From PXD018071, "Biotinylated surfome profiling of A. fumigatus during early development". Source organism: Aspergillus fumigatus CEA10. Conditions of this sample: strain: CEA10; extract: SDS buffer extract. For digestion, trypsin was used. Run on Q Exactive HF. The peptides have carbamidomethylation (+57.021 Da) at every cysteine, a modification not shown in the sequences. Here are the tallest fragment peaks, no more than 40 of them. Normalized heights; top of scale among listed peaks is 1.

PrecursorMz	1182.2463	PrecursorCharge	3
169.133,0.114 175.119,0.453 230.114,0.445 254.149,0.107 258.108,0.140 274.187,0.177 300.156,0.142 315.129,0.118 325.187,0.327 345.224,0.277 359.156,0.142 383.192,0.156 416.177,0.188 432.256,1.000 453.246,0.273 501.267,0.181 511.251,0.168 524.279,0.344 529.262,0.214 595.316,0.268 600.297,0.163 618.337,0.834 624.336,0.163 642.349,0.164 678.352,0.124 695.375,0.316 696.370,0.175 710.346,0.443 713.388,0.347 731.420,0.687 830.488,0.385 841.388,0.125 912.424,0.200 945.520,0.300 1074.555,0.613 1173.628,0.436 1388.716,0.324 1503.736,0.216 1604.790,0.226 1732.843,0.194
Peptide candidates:
* TQEGILAPVQQAADMASTGATDSQVEDVLWSAVR | confident, 99%
Formula: C150H242N42O55S; Error: +0.5 ppm; Bond coverage: 20 of 33; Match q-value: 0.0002; Source protein: Nephrocystin 3-like N-terminal domain-containing protein (KXV57_000471, A0A9P8N8D5); Residues: 303-336; Stretches of unproven order: T1-Q2, P8-T18, G19-A20, S23-Q24
Assigned peaks: 175.119 = y1, 274.187 = y2, 345.224 = y3, 432.256 = y4, 618.337 = y5, 731.420 = y6, 830.488 = y7, 945.520 = y8, 1074.555 = y9, 1173.628 = y10, 1388.716 = y12, 1503.736 = y13, 1604.790 = y14, 1732.843 = y16, 230.114 = b2, 359.156 = b3, 416.177 = b4, 529.262 = b5, 642.349 = b6, 713.388 = b7, 511.251 = b5-H2O, 624.336 = b6-H2O, 695.375 = b7-H2O, 501.267 = a5, 258.108 = int(QE), 300.156 = int(EGI), 315.129 = int(QEG), 325.187 = int(PVQ), 453.246 = int(PVQQ), 524.279 = int(PVQQA), 595.316 = int(PVQQAA)